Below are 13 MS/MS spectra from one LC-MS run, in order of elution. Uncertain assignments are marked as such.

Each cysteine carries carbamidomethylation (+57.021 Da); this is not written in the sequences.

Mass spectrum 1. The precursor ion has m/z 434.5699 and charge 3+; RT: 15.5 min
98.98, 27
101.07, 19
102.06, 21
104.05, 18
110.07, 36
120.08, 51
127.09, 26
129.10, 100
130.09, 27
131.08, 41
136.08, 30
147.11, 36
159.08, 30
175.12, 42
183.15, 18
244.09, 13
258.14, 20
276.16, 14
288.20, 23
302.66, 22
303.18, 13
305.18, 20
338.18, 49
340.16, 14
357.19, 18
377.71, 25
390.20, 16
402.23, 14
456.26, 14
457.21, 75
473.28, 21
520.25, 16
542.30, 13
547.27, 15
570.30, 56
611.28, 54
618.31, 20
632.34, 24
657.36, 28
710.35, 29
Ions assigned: 147.11 [y1], 276.16 [y2], 547.27 [y5], 618.31 [y6], 357.19 [b4], 456.26 [b5], 377.71 [b8^2], 129.10 [y1-H2O], 130.09 [y1-NH3], 258.14 [y2-H2O], 340.16 [b4-NH3], 101.07 [Q immonium], 102.06 [E immonium]
Match: KGGNVQVAGDVEK isolated at M+1
Posterior probability: 0.99
Share of listed intensity explained: 30%
Neutral mass: 1300.688 Da (M+1 peak)

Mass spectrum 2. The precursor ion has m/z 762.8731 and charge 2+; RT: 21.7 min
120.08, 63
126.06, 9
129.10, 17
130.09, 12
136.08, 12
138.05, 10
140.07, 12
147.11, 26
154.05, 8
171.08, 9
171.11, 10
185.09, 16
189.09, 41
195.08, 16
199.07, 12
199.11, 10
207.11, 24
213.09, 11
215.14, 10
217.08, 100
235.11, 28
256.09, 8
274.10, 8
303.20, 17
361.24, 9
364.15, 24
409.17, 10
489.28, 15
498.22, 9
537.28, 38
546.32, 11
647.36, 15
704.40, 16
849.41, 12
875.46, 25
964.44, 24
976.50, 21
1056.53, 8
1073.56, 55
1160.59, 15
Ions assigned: 147.11 [y1], 361.24 [y3], 546.32 [y5], 704.40 [y7], 875.46 [y9], 976.50 [y10], 1073.56 [y11], 537.28 [y11^2], 1160.59 [y12], 217.08 [b2], 364.15 [b3], 129.10 [y1-H2O], 130.09 [y1-NH3], 1056.53 [y11-NH3], 199.07 [b2-H2O], 189.09 [a2], 171.11 [PT-CO internal], 185.09 [SP internal], 199.11 [PT internal], 207.11 [FS-CO internal], 215.14 [TL internal], 235.11 [FS internal], 120.08 [F immonium]
Match: SEFSPTGNGTGQTLK isolated at M+1
Posterior probability: 0.99
Share of listed intensity explained: 74%
Neutral mass: 1523.732 Da (M+1 peak)

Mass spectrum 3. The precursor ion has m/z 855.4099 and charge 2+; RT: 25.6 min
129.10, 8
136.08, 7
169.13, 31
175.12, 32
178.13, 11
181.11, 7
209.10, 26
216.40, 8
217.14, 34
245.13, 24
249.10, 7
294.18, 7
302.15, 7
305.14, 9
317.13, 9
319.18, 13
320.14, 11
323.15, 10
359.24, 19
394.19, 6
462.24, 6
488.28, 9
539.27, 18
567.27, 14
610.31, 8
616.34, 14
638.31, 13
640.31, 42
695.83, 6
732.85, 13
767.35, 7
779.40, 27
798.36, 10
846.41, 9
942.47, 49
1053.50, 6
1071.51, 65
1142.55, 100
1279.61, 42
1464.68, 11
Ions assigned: 175.12 [y1], 359.24 [y3], 488.28 [y4], 616.34 [y5], 779.40 [y6], 942.47 [y7], 1071.51 [y8], 1142.55 [y9], 1279.61 [y10], 640.31 [y10^2], 1464.68 [y12], 732.85 [y12^2], 798.36 [y13^2], 245.13 [b2], 302.15 [b3], 567.27 [b5], 638.31 [b6], 767.35 [b7], 1053.50 [y8-H2O], 217.14 [a2], 539.27 [a5], 610.31 [a6], 181.11 [HA-CO internal], 209.10 [HA internal], 317.13 [MGQ internal], 323.15 [GQH internal], 394.19 [GQHA internal], 136.08 [Y immonium]
Match: LMGQHAEYYQEALR isolated at M+1
Posterior probability: 0.99
Share of listed intensity explained: 83%
Neutral mass: 1708.805 Da (M+1 peak)

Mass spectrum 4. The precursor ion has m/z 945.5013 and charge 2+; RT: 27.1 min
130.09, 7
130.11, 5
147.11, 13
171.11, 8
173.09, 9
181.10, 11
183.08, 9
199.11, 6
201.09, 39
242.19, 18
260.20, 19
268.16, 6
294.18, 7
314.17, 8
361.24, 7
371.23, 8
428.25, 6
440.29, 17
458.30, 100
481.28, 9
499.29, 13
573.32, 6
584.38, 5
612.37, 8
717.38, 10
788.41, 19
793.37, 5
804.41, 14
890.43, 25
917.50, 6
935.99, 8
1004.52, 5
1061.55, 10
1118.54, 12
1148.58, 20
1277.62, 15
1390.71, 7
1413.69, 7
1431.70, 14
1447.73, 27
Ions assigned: 147.11 [y1], 260.20 [y2], 361.24 [y3], 458.30 [y4], 573.32 [y5], 717.38 [y7], 804.41 [y8], 917.50 [y9], 1004.52 [y10], 1061.55 [y11], 1148.58 [y12], 1277.62 [y13], 1390.71 [y14], 1447.73 [y15], 788.41 [y16^2], 201.09 [b2], 314.17 [b3], 499.29 [b5], 612.37 [b6], 1431.70 [b15], 130.09 [y1-NH3], 242.19 [y2-H2O], 440.29 [y4-H2O], 183.08 [b2-H2O], 481.28 [b5-H2O], 1413.69 [b15-H2O], 173.09 [a2], 584.38 [a6], 935.99 [p-H2O^2], 171.11 [GL internal], 181.10 [PT-H2O internal], 199.11 [PT internal], 428.25 [KGLE internal]
Match: EAIKGLESGSLSGSDPTLK isolated at M+1
Posterior probability: 0.99
Share of listed intensity explained: 88%
Neutral mass: 1888.988 Da (M+1 peak)

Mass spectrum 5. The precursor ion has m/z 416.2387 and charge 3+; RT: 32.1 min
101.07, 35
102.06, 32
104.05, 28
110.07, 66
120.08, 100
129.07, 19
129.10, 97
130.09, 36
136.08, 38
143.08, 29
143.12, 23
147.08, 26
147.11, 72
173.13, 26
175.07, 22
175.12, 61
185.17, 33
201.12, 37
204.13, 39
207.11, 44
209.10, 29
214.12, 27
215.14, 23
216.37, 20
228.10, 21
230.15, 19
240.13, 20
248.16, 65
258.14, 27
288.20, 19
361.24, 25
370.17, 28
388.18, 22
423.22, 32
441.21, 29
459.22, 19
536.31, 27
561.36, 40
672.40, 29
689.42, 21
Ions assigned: 147.11 [y1], 248.16 [y2], 361.24 [y3], 561.36 [y5], 689.42 [y6], 175.07 [b2], 388.18 [b5], 459.22 [b6], 129.10 [y1-H2O], 130.09 [y1-NH3], 230.15 [y2-H2O], 672.40 [y6-NH3], 228.10 [b3-H2O], 370.17 [b5-H2O], 441.21 [b6-H2O], 147.08 [a2], 214.12 [AAA internal], 101.07 [Q immonium]
Match: SSAAAAVQSLITK
Posterior probability: 0.99
Share of listed intensity explained: 45%
Neutral mass: 1245.694 Da

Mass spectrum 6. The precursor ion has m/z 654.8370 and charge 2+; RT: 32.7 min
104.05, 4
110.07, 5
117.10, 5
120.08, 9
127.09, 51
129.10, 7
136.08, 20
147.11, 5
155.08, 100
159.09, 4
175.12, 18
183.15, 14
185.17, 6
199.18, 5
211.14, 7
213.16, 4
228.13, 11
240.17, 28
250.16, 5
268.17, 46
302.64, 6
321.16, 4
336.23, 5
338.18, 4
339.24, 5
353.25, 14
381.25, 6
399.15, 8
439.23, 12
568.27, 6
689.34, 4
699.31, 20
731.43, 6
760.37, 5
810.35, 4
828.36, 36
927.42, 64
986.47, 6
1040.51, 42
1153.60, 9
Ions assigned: 175.12 [y1], 338.18 [y2], 439.23 [y3], 568.27 [y4], 699.31 [y5], 828.36 [y6], 927.42 [y7], 1040.51 [y8], 1153.60 [y9], 155.08 [b2], 268.17 [b3], 381.25 [b4], 321.16 [y2-NH3], 810.35 [y6-H2O], 250.16 [b3-H2O], 127.09 [a2], 240.17 [a3], 353.25 [a4], 183.15 [PI-CO internal], 185.17 [IV-CO internal], 211.14 [PI internal], 213.16 [IV internal], 104.05 [M immonium], 136.08 [Y immonium]
Match: GPIIVEMETYR isolated at M+1
Posterior probability: 0.99
Share of listed intensity explained: 85%
Neutral mass: 1307.659 Da (M+1 peak)

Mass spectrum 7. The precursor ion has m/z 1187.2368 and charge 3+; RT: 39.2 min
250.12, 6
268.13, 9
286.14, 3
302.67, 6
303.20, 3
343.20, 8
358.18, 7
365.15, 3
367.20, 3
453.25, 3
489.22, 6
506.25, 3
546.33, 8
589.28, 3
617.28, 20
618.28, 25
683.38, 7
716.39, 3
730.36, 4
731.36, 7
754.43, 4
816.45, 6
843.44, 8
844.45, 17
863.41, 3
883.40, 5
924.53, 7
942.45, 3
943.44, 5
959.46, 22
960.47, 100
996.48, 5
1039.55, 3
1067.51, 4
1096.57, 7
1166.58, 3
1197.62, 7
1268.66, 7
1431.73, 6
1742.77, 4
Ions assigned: 303.20 [y3], 546.33 [y6], 683.38 [y7], 924.53 [y10], 1039.55 [y11], 1096.57 [y12], 1197.62 [y13], 1268.66 [y14], 1431.73 [y15], 883.40 [b8], 996.48 [b9], 1067.51 [b10], 1166.58 [b11], 1742.77 [b17], 286.14 [IDG internal], 343.20 [SVGV internal]
Match: EIDGSPFHIAVGDSMADPSTVYATGDGLAHGSVGVK isolated at M+2
Posterior probability: 0.90
Share of listed intensity explained: 24%
Neutral mass: 3558.689 Da (M+2 peak)

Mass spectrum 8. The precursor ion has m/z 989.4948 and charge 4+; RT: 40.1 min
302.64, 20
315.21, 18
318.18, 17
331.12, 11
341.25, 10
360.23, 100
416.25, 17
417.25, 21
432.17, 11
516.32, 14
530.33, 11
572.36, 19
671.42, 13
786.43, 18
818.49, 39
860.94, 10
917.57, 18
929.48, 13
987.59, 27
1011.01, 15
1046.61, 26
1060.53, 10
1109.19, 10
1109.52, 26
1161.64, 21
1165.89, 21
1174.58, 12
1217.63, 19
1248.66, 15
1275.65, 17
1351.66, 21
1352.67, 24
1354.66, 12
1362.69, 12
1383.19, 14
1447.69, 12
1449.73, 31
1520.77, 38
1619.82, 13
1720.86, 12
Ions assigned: 416.25 [y4], 572.36 [y5], 671.42 [y6], 818.49 [y7], 917.57 [y8], 1046.61 [y9], 1161.64 [y10], 1248.66 [y11], 1362.69 [y12], 1449.73 [y13], 1520.77 [y14], 1619.82 [y15], 1720.86 [y16], 860.94 [y16^2], 929.48 [y17^2], 1011.01 [y18^2], 1060.53 [y19^2], 1217.63 [y21^2], 1383.19 [y24^2], 1447.69 [y25^2], 1109.19 [y29^3], 1165.89 [y31^3], 360.23 [b3], 516.32 [b5], 331.12 [TDN internal], 432.17 [TDNT internal], 1109.52 [y29^3 13C]
Match: FLVVGITDNTESEDWKVYHTVASNSDEVFVRPTAK isolated at M+1
Posterior probability: 0.95
Other candidates: FLVVGITDN[+0.9840]TESEDWKVYHTVASNSDEVFVRPTAK 0.05
A deamidated peptide is hard to tell from a heavier isotope of the unmodified one.
Share of listed intensity explained: 71%
Neutral mass: 3953.950 Da (M+1 peak)

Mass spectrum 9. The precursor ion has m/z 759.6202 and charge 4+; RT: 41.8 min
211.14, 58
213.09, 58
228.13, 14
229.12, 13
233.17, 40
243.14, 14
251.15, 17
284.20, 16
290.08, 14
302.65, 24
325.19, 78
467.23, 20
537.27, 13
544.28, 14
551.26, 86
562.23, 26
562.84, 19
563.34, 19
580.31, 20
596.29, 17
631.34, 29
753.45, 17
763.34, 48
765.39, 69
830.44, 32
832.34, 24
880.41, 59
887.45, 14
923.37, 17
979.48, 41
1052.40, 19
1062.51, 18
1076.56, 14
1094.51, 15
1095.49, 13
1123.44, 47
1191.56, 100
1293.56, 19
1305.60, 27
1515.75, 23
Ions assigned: 467.23 [y3], 580.31 [y4], 765.39 [y6], 880.41 [y7], 979.48 [y8], 1094.51 [y9], 1191.56 [y10], 596.29 [y10^2], 1305.60 [y11], 1515.75 [y13], 251.15 [b2], 551.26 [b5], 763.34 [b7], 923.37 [b8], 1123.44 [b10], 562.23 [b10^2], 1293.56 [b12], 211.14 [IP internal], 213.09 [DP internal], 228.13 [IN internal], 284.20 [LGL internal], 290.08 [CE internal], 325.19 [PIN internal], 537.27 [PINPD internal]
Match: HLQGDPDCEALGLIPINPDVDGQLYER isolated at M+1
Posterior probability: 0.99
Share of listed intensity explained: 74%
Neutral mass: 3034.452 Da (M+1 peak)

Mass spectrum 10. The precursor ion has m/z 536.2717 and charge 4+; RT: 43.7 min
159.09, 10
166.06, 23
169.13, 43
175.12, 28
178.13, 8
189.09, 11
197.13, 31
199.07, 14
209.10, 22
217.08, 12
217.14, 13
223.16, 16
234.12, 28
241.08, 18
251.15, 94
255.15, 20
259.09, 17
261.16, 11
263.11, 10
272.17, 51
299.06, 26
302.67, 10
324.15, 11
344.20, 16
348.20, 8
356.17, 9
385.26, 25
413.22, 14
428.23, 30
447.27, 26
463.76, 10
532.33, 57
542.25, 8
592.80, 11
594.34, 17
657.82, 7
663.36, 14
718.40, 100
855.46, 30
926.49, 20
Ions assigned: 175.12 [y1], 272.17 [y2], 385.26 [y3], 532.33 [y4], 718.40 [y5], 855.46 [y6], 428.23 [y6^2], 926.49 [y7], 463.76 [y7^2], 251.15 [b2], 348.20 [b3], 447.27 [b4], 594.34 [b5], 255.15 [y2-NH3], 592.80 [y9-H2O^2], 663.36 [b6-H2O], 223.16 [a2], 169.13 [PV-CO internal], 189.09 [SE-CO internal], 197.13 [PV internal], 199.07 [SE-H2O internal], 209.10 [AH internal], 217.08 [SE internal], 241.08 [EE-H2O internal], 259.09 [EE internal], 324.15 [HW internal], 344.20 [PVF internal], 356.17 [FAH internal], 542.25 [FAHW internal], 159.09 [W immonium]
Match: LHPVFSEEEFAHWFLPR isolated at M+1
Posterior probability: 0.99
Share of listed intensity explained: 84%
Neutral mass: 2141.058 Da (M+1 peak)

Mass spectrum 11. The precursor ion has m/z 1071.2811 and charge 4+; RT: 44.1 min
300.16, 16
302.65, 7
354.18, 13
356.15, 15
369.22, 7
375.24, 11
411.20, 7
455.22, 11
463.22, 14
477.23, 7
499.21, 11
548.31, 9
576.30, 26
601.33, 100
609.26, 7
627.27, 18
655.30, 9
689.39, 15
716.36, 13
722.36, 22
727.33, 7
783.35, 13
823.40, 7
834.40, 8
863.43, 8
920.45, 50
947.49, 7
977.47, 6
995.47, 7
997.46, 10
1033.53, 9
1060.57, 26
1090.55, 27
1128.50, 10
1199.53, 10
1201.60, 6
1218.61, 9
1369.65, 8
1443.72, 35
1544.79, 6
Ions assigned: 375.24 [y3], 601.33 [y5], 716.36 [y6], 863.43 [y7], 920.45 [y8], 1033.53 [y9], 1090.55 [y10], 1218.61 [y11], 1443.72 [y13], 722.36 [y13^2], 300.16 [b3], 463.22 [b4], 576.30 [b5], 689.39 [b6], 947.49 [b9], 1060.57 [b10], 548.31 [a5], 354.18 [PQQ internal], 356.15 [PEE internal], 369.22 [PVAT internal], 411.20 [PQQG internal], 455.22 [PEEV internal], 499.21 [PASQD internal], 627.27 [PASQDQ internal], 655.30 [PEEVAE internal]
Match: AVEYLISGNLPEEVAEQPASQDQPVATPQQGIGFDPESLR isolated at M+2
Posterior probability: 0.80
Neutral mass: 4281.095 Da (M+2 peak)

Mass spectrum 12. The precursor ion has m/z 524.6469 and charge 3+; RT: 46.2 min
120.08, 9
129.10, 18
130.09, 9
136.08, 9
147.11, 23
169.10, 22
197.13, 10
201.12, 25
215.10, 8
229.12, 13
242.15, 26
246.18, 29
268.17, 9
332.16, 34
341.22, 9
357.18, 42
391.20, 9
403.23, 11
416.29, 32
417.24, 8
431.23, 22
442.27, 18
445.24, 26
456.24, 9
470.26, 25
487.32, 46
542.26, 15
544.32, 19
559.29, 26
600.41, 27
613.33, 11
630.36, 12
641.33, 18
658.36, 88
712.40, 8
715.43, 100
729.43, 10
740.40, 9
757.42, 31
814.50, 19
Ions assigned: 147.11 [y1], 246.18 [y2], 416.29 [y4], 487.32 [y5], 600.41 [y6], 715.43 [y7], 814.50 [y8], 197.13 [b2], 268.17 [b3], 431.23 [b4], 544.32 [b5], 658.36 [b6], 757.42 [b7], 129.10 [y1-H2O], 130.09 [y1-NH3], 641.33 [b6-NH3], 740.40 [b7-NH3], 403.23 [a4], 630.36 [a6], 729.43 [a7], 169.10 [PA internal], 201.12 [DI-CO internal], 215.10 [VD internal], 229.12 [DI internal], 242.15 [IAG internal], 332.16 [PAY internal], 341.22 [AGLV internal], 357.18 [DIAG internal], 391.20 [YLN internal], 445.24 [PAYL internal], 559.29 [PAYLN internal], 136.08 [Y immonium]
Match: VPAYLNVVDIAGLVK isolated at M+1
Posterior probability: 0.99
Share of listed intensity explained: 88%
Neutral mass: 1570.919 Da (M+1 peak)

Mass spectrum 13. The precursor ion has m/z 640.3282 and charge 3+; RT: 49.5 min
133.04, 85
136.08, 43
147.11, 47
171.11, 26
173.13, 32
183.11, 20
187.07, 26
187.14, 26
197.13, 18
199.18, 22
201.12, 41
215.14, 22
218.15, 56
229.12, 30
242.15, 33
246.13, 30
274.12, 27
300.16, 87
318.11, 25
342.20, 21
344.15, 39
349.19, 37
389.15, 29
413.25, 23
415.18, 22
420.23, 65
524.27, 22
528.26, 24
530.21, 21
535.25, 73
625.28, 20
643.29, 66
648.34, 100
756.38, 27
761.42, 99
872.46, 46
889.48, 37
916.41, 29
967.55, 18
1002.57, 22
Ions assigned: 147.11 [y1], 218.15 [y2], 349.19 [y3], 420.23 [y4], 535.25 [y5], 648.34 [y6], 761.42 [y7], 889.48 [y8], 1002.57 [y9], 171.11 [b2], 300.16 [b3], 528.26 [b5], 643.29 [b6], 756.38 [b7], 916.41 [b8], 201.12 [y2-NH3], 872.46 [y8-NH3], 625.28 [b6-H2O], 187.07 [GE internal], 229.12 [LD internal], 242.15 [LQ internal], 246.13 [LC-CO internal], 274.12 [LC internal], 318.11 [DAM internal], 342.20 [LLD internal], 344.15 [LDD internal], 389.15 [DLC internal], 415.18 [GELD internal], 133.04 [C(cam) immonium]
Match: IGELDDLCLQLLDAMAK isolated at M+1
Posterior probability: 0.99
Share of listed intensity explained: 83%
Neutral mass: 1917.963 Da (M+1 peak)

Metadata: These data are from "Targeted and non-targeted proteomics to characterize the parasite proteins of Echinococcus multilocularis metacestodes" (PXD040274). Biological source: Echinococcus multilocularis. Recorded for this sample: material: metacestode vesicle tissue; method: nanoLC C18, Q Exactive, data-dependent label-free. Proteolysis: trypsin. Fragmentation | HCD.